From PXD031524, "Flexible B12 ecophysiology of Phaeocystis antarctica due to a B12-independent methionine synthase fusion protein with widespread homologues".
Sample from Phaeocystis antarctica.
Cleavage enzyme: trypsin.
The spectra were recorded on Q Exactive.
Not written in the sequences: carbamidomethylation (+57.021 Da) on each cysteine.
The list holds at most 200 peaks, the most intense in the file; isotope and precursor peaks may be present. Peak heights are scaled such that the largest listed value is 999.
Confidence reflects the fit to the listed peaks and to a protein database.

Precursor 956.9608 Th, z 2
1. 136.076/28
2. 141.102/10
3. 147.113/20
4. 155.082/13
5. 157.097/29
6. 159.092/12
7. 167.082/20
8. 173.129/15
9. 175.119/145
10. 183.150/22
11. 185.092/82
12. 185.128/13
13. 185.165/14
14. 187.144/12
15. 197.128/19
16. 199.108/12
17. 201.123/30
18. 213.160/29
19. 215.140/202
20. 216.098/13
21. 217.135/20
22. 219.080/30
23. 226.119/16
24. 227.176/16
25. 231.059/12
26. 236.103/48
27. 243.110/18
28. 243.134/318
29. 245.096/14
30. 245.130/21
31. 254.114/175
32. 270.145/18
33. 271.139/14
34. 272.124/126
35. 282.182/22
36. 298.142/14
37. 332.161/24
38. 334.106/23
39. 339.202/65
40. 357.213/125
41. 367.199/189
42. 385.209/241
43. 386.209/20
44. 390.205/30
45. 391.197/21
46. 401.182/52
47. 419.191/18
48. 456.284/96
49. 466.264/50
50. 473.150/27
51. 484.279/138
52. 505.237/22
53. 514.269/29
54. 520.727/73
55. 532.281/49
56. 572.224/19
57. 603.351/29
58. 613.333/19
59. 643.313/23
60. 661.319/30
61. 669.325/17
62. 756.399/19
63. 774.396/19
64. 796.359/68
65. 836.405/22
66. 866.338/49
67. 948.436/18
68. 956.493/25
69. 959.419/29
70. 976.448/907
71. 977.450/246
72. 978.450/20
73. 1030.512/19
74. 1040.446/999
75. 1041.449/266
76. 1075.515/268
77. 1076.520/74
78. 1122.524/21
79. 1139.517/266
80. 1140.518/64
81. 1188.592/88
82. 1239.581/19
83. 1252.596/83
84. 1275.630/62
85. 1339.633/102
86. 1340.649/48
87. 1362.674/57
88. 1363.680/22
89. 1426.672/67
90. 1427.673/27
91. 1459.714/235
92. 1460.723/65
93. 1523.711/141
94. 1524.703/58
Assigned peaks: 175.119 is y1, 391.197 is y3, 505.237 is y4, 796.359 is y6, 1040.446 is y8, 520.727 is y8^2+, 1139.517 is y9, 1252.596 is y10, 1339.633 is y11, 1426.672 is y12, 1523.711 is y13, 243.134 is b2, 390.205 is b3, 661.319 is b6, 774.396 is b7, 976.448 is y8-CH4SO, 1075.515 is y9-CH4SO, 1275.630 is y11-CH4SO, 1362.674 is y12-CH4SO, 1459.714 is y13-CH4SO, 643.313 is b6-H2O, 756.399 is b7-H2O, 215.140 is a2, 157.097 is internal-PS-CO, 167.082 is internal-PS-H2O, 173.129 is internal-SI-CO, 185.092 is internal-PS, 185.165 is internal-IV-CO, 197.128 is internal-VP, 201.123 is internal-SI, 213.160 is internal-IV, 216.098 is internal-NT, 217.135 is internal-FP-CO, 243.110 is internal-QN, 245.096 is internal-PM[+15.9949], 245.130 is internal-FP, 254.114 is internal-PSS-H2O, 272.124 is internal-PSS, 332.161 is internal-FPS, 385.209 is internal-PSSI, 419.191 is internal-FPSS, 484.279 is internal-PSSIV, 136.076 is immonium Y, 386.209 is internal-PSSI M+1, 977.450 is y8-CH4SO M+1, 978.450 is y8-CH4SO M+2, 1041.449 is y8 M+1, 1076.520 is y9-CH4SO M+1, 1140.518 is y9 M+1, 1363.680 is y12-CH4SO M+1, 1427.673 is y12 M+1, 1460.723 is y13-CH4SO M+1, 1524.703 is y13 M+1
Top candidate: LEFPSSIVPM[+15.9949]YQNTDR
How sure: very high
Alternatives: nothing close
Precursor mass error: +1.8 ppm; Share of listed intensity explained: 81%; Backbone bonds with an ion: 11 of 15; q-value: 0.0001; Species: Phaeocystis antarctica; Measured neutral mass: 1911.907 Da; Stretches of unproven order: L1-E2, P9-M10, Y11-Q12, T14-D15